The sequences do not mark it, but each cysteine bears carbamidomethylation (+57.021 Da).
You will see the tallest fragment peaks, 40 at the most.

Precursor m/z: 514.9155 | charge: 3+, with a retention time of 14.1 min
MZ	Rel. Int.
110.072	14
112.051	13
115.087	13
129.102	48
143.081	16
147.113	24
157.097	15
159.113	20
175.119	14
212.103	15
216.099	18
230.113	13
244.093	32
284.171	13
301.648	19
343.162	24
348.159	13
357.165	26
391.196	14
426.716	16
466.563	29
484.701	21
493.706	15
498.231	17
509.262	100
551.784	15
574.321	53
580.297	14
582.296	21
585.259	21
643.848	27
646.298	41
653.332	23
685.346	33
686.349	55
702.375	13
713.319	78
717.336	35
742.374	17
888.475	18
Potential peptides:
1. PREDSQLASM[+15.9949]QHK - 99%
Modifications: oxidation on M10 | Elemental formula: C62H103N21O23S | Theoretical neutral mass: 1541.7256 Da | Share of listed intensity explained: 37% | Protein match: Microtubule-associated protein 4 (Map4, P27546) | Protein positions: 575-587 | Order taken from the database: P1-D4, S9-Q11
Identified fragments: imm H 110.072, y1-H2O 129.102, y1 147.113, y2 284.171, b6-H2O 2+ 348.159, b6 2+ 357.165, b4 498.231, y5-CH4SO 582.296, b5 585.259, y5 646.298, y6-CH4SO 653.332, b6 713.319, y6 717.336

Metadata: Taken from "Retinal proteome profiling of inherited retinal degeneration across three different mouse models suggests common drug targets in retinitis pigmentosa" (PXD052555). Sample from Mus musculus. Sample details: material: retina; genotype: Pde6b rd10 homozygous; health: retinitis pigmentosa model; time: postnatal day 38; setting: dark rearing to postnatal day 28, then cyclic light rearing for 9 days; sex: female. The enzyme used for digestion was trypsin. Instrument and fragmentation method: Q Exactive, HCD.